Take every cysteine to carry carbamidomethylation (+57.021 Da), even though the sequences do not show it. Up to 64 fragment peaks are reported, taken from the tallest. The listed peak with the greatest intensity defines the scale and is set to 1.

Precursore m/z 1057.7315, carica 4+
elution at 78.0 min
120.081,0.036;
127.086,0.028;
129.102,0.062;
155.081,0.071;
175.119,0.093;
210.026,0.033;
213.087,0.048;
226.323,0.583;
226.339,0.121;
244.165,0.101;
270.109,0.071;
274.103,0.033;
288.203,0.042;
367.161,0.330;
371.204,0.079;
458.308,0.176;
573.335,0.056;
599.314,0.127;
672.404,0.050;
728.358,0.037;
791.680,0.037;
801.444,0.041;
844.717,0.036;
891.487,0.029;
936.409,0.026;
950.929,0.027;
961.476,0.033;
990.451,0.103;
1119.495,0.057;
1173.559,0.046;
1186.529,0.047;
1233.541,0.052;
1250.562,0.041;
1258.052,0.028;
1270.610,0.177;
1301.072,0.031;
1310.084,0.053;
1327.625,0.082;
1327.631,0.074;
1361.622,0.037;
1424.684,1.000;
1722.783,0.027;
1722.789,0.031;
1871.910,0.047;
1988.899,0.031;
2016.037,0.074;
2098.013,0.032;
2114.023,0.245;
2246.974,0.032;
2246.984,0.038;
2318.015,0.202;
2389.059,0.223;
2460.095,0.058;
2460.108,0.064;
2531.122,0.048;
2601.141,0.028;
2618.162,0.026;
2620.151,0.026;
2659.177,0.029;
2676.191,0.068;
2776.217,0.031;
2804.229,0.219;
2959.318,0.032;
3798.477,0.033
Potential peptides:
#1 RVDIDEFDENKFVDEHEEAAAASGEPGPDPCEVDGLLR | 99%
Modifications: only the fixed ones; Molecular formula: C179H271N49O68S; Monoisotopic mass: 4226.8975 Da; Matched intensity: 66%; Bond coverage: 26 of 37; Precursor neutral mass: 4226.897 Da
Identified fragments:
120.081,0.036 <b2-NH3(2+)>;
127.086,0.028 <internal-PG-CO>;
129.102,0.062 <n/a>;
155.081,0.071 <internal-PG>;
175.119,0.093 <y1>;
210.026,0.033 <n/a>;
213.087,0.048 <internal-PD>;
226.323,0.583 <n/a>;
226.339,0.121 <n/a>;
244.165,0.101 <n/a>;
270.109,0.071 <internal-GPD>;
274.103,0.033 <internal-SGE>;
288.203,0.042 <y2>;
367.161,0.330 <internal-PGPD>;
371.204,0.079 <b3>;
458.308,0.176 <y4>;
573.335,0.056 <y5>;
599.314,0.127 <b5>;
672.404,0.050 <y6>;
728.358,0.037 <b6>;
791.680,0.037 <n/a>;
801.444,0.041 <y7>;
844.717,0.036 <n/a>;
891.487,0.029 <n/a>;
936.409,0.026 <n/a>;
950.929,0.027 <n/a>;
961.476,0.033 <y8>;
990.451,0.103 <b8>;
1119.495,0.057 <b9>;
1173.559,0.046 <y10>;
1186.529,0.047 <b20-NH3(2+)>;
1233.541,0.052 <b10>;
1250.562,0.041 <n/a>;
1258.052,0.028 <n/a>;
1270.610,0.177 <y11>;
1301.072,0.031 <b23-NH3(2+)>;
1310.084,0.053 <n/a>;
1327.625,0.082 <n/a>;
1327.631,0.074 <y12>;
1361.622,0.037 <b11>;
1424.684,1.000 <y13>;
1722.783,0.027 <n/a>;
1722.789,0.031 <b14>;
1871.910,0.047 <n/a>;
1988.899,0.031 <b16>;
2016.037,0.074 <n/a>;
2098.013,0.032 <n/a>;
2114.023,0.245 <n/a>;
2246.974,0.032 <n/a>;
2246.984,0.038 <b18>;
2318.015,0.202 <b19>;
2389.059,0.223 <b20>;
2460.095,0.058 <b21>;
2460.108,0.064 <n/a>;
2531.122,0.048 <b22>;
2601.141,0.028 <b23-NH3>;
2618.162,0.026 <b23>;
2620.151,0.026 <n/a>;
2659.177,0.029 <n/a>;
2676.191,0.068 <n/a>;
2776.217,0.031 <a25>;
2804.229,0.219 <b25>;
2959.318,0.032 <n/a>;
3798.477,0.033 <n/a>

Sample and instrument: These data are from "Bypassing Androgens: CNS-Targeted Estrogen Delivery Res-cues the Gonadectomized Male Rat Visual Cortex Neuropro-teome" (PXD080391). Species of origin: Rattus norvegicus. The study asks how androgen deprivation by orchiectomy changes the visual cortex proteome of male Brown Norway rats. It also tests whether brain-targeted estradiol delivery from DHED prodrug eye drops reverses these changes. The discovery comparison is intact (naive) versus orchiectomized rats, n=5 each; a second set compares orchiectomized rats given DHED or vehicle eye drops for 21 days. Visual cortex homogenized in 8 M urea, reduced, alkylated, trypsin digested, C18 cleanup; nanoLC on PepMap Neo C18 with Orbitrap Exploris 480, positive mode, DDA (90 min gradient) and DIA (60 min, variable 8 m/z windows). Recorded for this sample: strain: Brown Norway; material: visual cortex. Proteolysis: trypsin. Mass spectrometer used: Orbitrap Exploris 480.